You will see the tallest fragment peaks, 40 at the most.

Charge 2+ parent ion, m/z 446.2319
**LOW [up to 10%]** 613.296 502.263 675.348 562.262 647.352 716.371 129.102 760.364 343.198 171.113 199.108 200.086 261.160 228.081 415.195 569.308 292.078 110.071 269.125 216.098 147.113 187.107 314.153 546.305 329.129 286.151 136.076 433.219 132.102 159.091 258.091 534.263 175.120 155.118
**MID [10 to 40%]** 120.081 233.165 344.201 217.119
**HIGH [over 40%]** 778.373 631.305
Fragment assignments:
ion	m/z
imm(F)	120.08
y2-H2O	199.11
y2	217.12
a2	233.17
b2	261.16
internal-ER	286.15
internal-ERE	415.20
internal-FER	433.22
y4	502.26
b4	546.31
internal-FERE	562.26
y5-H2O	613.30
y5	631.31
a5	647.35
b5	675.35
y6-H2O	760.36
y6	778.37
Possible sequences:
1. LFEREPT (99%)
Mods: none | Chemical formula: C40H62N10O13 | Monoisotopic mass: 890.4498 Da | Precursor error: -0.6 ppm | Bonds covered: 5 of 6 | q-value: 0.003 | Source protein: Protein kinase C delta type (PRKCD, Q05655) | Residues: 582-588 | Species: Homo sapiens | Precursor neutral mass: 890.449 Da | Cleavage: one end was not made by the enzyme | Residues whose order the peaks leave open: P6-T7

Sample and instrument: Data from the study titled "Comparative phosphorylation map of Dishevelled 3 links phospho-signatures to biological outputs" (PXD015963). Sample from Homo sapiens. Recorded for this sample: strain: HEK293T; material: cells, anti-FLAG immunoprecipitate (DVL3 gel band); genotype: FLAG-DVL3 overexpression; treatment: PKCδ co-expression; extract: unenriched digest. Digestion of the proteins employed trypsin. Acquired on LTQ Orbitrap Elite with HCD.